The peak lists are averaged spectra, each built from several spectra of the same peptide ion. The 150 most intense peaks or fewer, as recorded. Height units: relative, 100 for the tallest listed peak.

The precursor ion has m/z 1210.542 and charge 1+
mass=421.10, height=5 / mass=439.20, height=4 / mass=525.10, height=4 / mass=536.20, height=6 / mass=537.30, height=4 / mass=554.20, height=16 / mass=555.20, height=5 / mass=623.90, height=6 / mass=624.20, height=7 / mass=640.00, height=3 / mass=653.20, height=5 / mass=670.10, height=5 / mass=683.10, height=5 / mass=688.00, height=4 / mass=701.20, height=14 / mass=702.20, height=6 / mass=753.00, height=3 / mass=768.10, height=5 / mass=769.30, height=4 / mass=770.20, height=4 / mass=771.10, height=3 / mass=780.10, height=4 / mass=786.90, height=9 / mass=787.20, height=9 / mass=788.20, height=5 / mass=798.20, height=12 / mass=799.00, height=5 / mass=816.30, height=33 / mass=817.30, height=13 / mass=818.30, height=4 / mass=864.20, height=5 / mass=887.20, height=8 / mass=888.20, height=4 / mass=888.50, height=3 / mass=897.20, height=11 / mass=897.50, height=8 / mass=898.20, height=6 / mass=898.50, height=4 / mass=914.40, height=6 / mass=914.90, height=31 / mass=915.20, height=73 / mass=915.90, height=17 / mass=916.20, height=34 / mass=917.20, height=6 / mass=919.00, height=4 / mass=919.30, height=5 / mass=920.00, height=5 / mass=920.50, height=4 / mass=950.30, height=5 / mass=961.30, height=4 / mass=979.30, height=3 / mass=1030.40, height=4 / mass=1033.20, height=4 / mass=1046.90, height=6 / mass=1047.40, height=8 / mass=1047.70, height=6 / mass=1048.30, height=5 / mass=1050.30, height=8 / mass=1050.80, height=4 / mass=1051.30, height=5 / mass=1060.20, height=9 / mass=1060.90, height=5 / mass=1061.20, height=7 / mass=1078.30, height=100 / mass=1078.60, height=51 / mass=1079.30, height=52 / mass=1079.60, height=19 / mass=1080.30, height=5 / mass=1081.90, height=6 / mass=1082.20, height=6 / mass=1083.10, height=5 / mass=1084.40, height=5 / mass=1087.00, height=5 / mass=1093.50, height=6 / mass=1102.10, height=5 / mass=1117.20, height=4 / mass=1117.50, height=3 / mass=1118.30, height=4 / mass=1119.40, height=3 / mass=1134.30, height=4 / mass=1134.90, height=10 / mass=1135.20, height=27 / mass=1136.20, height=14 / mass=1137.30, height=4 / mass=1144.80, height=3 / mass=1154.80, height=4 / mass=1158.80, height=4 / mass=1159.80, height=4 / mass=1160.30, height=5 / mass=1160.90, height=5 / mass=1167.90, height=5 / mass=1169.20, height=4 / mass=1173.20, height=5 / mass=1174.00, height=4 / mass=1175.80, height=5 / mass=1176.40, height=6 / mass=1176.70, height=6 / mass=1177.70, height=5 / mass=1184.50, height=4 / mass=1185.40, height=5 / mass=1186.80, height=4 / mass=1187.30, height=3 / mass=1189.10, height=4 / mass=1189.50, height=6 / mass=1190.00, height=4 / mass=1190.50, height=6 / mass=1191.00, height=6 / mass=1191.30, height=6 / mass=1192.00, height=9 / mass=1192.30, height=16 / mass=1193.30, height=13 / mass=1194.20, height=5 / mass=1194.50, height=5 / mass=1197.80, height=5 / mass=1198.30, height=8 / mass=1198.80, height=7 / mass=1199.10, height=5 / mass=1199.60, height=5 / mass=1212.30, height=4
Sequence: KYFDFDVYGG (0.99)
Molecular formula: C59H75N11O17; Cleavages seen: 6 of 9; Protein match: Histidine-binding periplasmic protein (hisJ, P0AEU0); Protein's organism: Escherichia coli; Residues whose order the peaks leave open: K1-D4
Interpreted peaks: 554.20 (b4) | 555.20 (b4 iso1) | 701.20 (b5) | 702.20 (b5 iso1) | 798.20 (b6-H2O) | 816.30 (b6) | 817.30 (b6 iso1) | 887.20 (a7) | 897.20 (b7-H2O) | 915.20 (b7) | 1060.20 (b8-H2O) | 1078.30 (b8) | 1135.20 (b9) | 1136.20 (b9 iso1) | 1192.30 (p-H2O)

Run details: The material is from Escherichia coli. How were the ions fragmented? By CID. Expect fragment mass errors of up to 0.5 m/z.